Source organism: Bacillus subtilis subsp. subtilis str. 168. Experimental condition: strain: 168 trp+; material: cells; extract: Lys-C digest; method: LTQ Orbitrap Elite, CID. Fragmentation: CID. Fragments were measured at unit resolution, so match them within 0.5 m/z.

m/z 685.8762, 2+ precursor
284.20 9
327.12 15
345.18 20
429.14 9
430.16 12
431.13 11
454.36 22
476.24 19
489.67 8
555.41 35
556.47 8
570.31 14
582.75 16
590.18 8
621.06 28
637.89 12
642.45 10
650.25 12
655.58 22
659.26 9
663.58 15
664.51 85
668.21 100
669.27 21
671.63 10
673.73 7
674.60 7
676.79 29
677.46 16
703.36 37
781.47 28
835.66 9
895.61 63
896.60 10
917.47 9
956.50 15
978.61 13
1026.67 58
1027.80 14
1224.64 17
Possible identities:
1. (+43.01)-STLMNILTGLHK (0.90)
Mods: carbamylation on the N-terminus | Formula: C59H103N17O18S | Theoretical neutral mass: 1369.7388 Da | Intensity explained: 53% | Backbone bonds with an ion: 10 of 11 | From protein: Ribose import ATP-binding protein RbsA (rbsA, P36947) | Measured neutral mass: 1369.738 Da | Residues whose order the peaks leave open: G9-L10
Annotation:
284.20 → y2+
454.36 → y4+
555.41 → y5+
781.47 → y7+
895.61 → y8+
1026.67 → y9+
570.31 → y10++
621.06 → y11++
345.18 → b3+
476.24 → b4+
590.18 → b5+
703.36 → b6+
917.47 → b8+
1224.64 → b11+
327.12 → b3-H2O+
956.50 → b9-H2O+
676.79 → prec-H2O++
556.47 → y5+ M+1
896.60 → y8+ M+1
1027.80 → y9+ M+1